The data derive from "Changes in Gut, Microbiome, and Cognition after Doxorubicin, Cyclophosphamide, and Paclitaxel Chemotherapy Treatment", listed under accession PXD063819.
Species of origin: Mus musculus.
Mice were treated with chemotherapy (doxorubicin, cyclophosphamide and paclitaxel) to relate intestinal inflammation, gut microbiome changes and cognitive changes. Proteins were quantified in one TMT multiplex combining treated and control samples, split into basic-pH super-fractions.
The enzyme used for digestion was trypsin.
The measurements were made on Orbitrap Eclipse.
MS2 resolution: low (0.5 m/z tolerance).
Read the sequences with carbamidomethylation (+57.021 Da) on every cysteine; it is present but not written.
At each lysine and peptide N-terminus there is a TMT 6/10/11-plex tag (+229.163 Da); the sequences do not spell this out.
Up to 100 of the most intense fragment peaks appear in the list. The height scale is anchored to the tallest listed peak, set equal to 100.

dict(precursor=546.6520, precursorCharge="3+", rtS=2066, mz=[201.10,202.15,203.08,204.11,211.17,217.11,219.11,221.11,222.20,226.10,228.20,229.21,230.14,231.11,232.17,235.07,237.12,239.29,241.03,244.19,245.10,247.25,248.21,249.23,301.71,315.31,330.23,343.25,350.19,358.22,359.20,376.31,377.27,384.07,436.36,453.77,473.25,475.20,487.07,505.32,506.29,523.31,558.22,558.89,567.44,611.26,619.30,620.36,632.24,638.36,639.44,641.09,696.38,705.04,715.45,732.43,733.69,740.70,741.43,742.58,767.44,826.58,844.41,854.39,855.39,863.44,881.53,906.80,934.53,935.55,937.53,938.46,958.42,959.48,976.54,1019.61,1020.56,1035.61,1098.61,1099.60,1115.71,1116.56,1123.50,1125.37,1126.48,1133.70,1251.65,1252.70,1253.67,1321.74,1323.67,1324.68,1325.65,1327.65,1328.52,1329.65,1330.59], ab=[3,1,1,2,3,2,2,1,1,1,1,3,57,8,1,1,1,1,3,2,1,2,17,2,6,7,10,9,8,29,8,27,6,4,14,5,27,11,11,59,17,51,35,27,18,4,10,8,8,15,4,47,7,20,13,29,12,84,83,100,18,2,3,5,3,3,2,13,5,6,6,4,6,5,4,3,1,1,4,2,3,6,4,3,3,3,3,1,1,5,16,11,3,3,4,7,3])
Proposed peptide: QFPIREDFK, probability 99%
Elemental formula: C71[13C]8H122N16[15N]2O19
Monoisotopic mass: 1636.9343 Da
Matched intensity: 32%
Bonds covered: 7 of 8
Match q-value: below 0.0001
Protein: Heparin cofactor 2 (Serpind1, P49182)
Protein's organism: Mus musculus
Neutral mass: 1636.934 Da
Residues whose order the peaks leave open: P3-I4
Interpreted peaks:
* 330.23 = a1
* 358.22 = b1 or b4^2
* 376.31 = y1
* 377.27 = y1 isotope
* 436.36 = b5^2
* 505.32 = b2
* 523.31 = y2
* 558.22 = b7^2
* 567.44 = y7^2
* 638.36 = y3
* 639.44 = y3 isotope
* 641.09 = y8^2
* 715.45 = b4
* 767.44 = y4
* 1019.61 = y6-NH3
* 1020.56 = y6-NH3 isotope
* 1098.61 = b7-NH3
* 1099.60 = b7-NH3 isotope
* 1115.71 = b7
* 1133.70 = y7